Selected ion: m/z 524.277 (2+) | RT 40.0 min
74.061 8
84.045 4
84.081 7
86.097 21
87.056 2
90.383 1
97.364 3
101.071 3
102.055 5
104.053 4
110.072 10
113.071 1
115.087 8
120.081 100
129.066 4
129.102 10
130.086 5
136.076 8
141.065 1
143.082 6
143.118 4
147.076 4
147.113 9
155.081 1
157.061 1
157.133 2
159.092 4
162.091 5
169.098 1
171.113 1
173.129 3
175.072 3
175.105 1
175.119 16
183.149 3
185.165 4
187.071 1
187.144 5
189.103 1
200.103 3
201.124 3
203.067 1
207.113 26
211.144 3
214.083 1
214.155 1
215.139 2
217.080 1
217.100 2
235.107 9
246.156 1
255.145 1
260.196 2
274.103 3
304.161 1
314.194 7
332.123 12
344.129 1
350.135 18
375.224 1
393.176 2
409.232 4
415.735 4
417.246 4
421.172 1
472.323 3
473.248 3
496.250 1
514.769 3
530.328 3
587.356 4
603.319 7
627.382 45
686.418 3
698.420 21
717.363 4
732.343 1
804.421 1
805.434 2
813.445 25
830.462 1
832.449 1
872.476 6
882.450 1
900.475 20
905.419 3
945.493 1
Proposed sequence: FSDAPIIER (99%)
Mods: none | Chemical formula: C47H74N12O15 | Share of listed intensity explained: 64% | Bond coverage: 8 of 8 | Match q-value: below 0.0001 | Protein match: Gentisate 1,2-dioxygenase (Pden_0167, A1AYD9) | Position in protein: 344-352 | Species: Paracoccus denitrificans | Residues the ladder does not order: none
Ions assigned: 84.045 = E-H2O immonium; 86.097 = L/I immonium; 102.055 = E immonium; 120.081 = F immonium; 169.098 = int. AP; 175.072 = int. SD-CO; 175.119 = y1; 183.149 = int. PI-CO; 187.071 = int. DA; 203.067 = int. SD; 207.113 = a2; 211.144 = int. PI; 217.100 = b2-H2O; 235.107 = b2; 274.103 = int. SDA; 304.161 = y2; 314.194 = y5^2+; 332.123 = b3-H2O; 350.135 = b3; 393.176 = a4; 417.246 = y3; 421.172 = b4; 530.328 = y4; 627.382 = y5; 698.420 = y6; 813.445 = y7; 900.475 = y8

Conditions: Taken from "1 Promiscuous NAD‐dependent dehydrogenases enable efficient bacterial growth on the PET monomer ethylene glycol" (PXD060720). Source species: Paracoccus denitrificans SD1. Protease for the digest: trypsin. Data were collected with HCD fragmentation on Orbitrap Exploris 480.